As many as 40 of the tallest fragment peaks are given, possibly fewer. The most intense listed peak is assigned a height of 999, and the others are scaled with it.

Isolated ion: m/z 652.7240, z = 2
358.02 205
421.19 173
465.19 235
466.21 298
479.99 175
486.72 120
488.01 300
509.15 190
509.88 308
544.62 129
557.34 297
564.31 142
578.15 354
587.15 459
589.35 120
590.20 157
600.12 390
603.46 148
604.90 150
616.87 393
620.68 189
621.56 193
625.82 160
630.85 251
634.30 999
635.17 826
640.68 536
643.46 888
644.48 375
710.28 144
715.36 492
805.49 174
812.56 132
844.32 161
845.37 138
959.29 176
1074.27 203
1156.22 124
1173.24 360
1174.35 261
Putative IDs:
1. DDDDEDSHDEL | 0.99
Mods: none
Elemental formula: C49H69N13O29
Precursor mass error: +0.8 ppm
Matched intensity: 35%
Protein match: Calreticulin (KP509_13G021500, A0A8T2TC30)
Location: 400-410
Protein's organism: Ceratopteris richardii
Observed mass: 1303.433 Da
Marked peaks:
600.12: y5
715.36: y6
844.32: y7
959.29: y8
1074.27: y9
590.20: b5
465.19: b8^2+
1173.24: b10
587.15: b10^2+
358.02: y6^2+ or y3-H2O
643.46: precursor-H2O^2+
1174.35: b10 13C

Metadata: The specimen is from Ceratopteris richardii. Native protein complexes of fern (Ceratopteris richardii) frond extract were separated by size exclusion chromatography to profile co-fractionating proteins. Runs are consecutive fractions of a single separation, with no treatment comparison. Experimental condition: run type: fraction series; material: frond extract; extract: native extract, size exclusion chromatography. The protein sample was treated with trypsin for digestion. The mass spectrometer was Orbitrap Fusion. Fragment tolerance: 0.5 m/z.